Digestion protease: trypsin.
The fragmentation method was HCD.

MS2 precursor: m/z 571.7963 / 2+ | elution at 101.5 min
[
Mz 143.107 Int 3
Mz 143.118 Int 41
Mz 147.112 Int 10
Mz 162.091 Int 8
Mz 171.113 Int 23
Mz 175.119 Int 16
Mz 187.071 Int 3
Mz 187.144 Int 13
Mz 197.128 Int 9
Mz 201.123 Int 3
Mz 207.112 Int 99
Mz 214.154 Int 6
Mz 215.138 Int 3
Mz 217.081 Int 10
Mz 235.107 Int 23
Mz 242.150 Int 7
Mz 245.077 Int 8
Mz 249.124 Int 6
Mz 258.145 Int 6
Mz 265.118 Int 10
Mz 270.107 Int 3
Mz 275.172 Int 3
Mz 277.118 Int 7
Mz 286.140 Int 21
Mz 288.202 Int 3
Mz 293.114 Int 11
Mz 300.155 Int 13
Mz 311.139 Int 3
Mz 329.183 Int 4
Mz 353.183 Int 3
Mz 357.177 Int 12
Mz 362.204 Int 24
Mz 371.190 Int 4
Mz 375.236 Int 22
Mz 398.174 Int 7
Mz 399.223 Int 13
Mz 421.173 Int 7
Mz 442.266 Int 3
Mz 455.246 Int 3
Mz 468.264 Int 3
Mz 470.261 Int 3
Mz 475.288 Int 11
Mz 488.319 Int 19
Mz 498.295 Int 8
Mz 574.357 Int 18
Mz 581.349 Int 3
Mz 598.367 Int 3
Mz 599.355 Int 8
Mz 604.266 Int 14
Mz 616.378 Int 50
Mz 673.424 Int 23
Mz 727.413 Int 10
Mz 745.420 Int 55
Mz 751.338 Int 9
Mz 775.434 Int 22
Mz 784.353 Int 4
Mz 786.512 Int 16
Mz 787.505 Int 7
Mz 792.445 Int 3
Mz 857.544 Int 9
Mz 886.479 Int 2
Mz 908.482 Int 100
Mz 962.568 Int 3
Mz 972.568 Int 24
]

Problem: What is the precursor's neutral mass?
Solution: Neutral mass = 2 × (m/z − 1.00728) = 1141.578 Da.

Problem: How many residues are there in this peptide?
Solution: It contains 9 residues.

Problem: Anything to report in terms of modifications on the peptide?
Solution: No.

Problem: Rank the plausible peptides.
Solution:
1. SFYEQLSLR (confidence 99%)

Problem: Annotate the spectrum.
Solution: y7 at 908.482, a2 at 207.112, y6 at 745.420, y5 at 616.378, b2 at 235.107, y3 at 375.236, y4 at 488.319, y1 at 175.119, int. YE at 293.114, y6-H2O at 727.413, int. YE-CO at 265.118, b6-NH3 at 751.338, y5-NH3 at 599.355, b3 at 398.174, int. QL at 242.150, int. YEQ at 421.173, int. QL-CO at 214.154, int. QLS at 329.183, int. EQL at 371.190, y2 at 288.202, int. QLSL at 442.266, int. FY at 311.139, int. EQL-H2O at 353.183, y5-H2O at 598.367, int. LS at 201.123
Probable second peptide in the scan: AVDALVVLSQK [z=2] - y1 at 147.112, b2 at 171.113, y2 at 275.172, b3 at 286.140, b4 at 357.177, y3 at 362.204, b5 at 470.261, y4 at 475.288, y5 at 574.357, y6 at 673.424, y7 at 786.512, y8 at 857.544, y9 at 972.568